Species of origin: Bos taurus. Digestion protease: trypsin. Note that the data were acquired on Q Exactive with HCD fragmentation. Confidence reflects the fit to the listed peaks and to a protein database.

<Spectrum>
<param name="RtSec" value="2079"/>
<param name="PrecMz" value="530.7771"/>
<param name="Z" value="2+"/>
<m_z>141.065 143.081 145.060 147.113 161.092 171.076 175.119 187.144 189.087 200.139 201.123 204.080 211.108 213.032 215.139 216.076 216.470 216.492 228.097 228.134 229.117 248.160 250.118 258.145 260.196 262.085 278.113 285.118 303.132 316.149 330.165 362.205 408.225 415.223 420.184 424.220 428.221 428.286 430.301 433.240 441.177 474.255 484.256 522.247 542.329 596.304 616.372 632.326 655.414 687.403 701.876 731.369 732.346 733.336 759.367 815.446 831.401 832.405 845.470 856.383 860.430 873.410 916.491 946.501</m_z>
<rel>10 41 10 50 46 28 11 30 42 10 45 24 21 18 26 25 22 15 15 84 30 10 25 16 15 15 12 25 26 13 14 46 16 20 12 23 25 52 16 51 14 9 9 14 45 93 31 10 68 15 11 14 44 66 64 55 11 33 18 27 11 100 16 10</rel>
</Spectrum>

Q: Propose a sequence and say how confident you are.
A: GSTC(cam)LNPALK (very strong)

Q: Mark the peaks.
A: y6 (655.414) | y7 (815.446) | y4 (428.286) | y1 (147.113) | y5 (542.329) | y8 (916.491) | y7^2 (408.225) | y2 (260.196) | b3-H2O (228.097) | b2 (145.060)

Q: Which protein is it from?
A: Ig-like domain-containing protein (G3MXG6), residues 55 to 64.

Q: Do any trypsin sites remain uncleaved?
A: Zero missed sites.